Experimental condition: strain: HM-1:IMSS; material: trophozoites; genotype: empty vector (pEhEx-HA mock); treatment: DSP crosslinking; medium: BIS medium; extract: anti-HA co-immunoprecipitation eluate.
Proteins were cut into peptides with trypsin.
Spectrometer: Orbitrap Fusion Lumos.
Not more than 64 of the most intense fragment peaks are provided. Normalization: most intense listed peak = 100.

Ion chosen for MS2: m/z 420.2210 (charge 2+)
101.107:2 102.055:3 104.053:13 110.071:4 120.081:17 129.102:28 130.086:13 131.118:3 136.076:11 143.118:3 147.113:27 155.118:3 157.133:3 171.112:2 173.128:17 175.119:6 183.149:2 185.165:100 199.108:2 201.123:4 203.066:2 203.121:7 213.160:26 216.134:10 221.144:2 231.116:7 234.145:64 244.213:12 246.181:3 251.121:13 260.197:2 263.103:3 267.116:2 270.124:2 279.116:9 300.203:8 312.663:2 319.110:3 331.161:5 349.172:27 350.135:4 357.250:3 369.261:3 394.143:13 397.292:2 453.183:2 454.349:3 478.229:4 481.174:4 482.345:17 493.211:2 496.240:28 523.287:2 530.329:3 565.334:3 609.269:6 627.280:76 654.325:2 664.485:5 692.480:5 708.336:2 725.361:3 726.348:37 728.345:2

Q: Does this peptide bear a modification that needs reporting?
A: The answer is no.

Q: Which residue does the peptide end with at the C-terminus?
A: K, lysine.

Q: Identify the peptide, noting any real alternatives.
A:
1. IVMFDSK (secure)

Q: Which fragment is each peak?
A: 147.113 y1, 234.145 y2, 349.172 y3, 496.240 y4, 627.280 y5, 726.348 y6, 213.160 b2, 129.102 y1-H2O, 130.086 y1-NH3, 216.134 y2-H2O, 331.161 y3-H2O, 478.229 y4-H2O, 609.269 y5-H2O, 708.336 y6-H2O, 185.165 a2, 203.066 DS internal, 203.121 VM-CO internal, 231.116 VM internal, 251.121 MF-CO internal, 263.103 FD internal, 279.116 MF internal, 350.135 FDS internal, 394.143 MFD internal, 481.174 MFDS internal, 493.211 VMFD internal, 101.107 K immonium, 104.053 M immonium, 120.081 F immonium

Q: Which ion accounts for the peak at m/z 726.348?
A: The annotation at m/z 726.348 is y6, which stands for the last 6 residues (VMFDSK), charge 1+.

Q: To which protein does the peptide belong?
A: Malic enzyme, putative (EHI_044970, A0A8U0WNY6), residues 248 to 254; it is shared, with other genes numbering 1.

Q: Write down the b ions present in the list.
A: b2.

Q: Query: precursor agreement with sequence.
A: With a calculated m/z of 420.2202, the error comes to +1.9 ppm.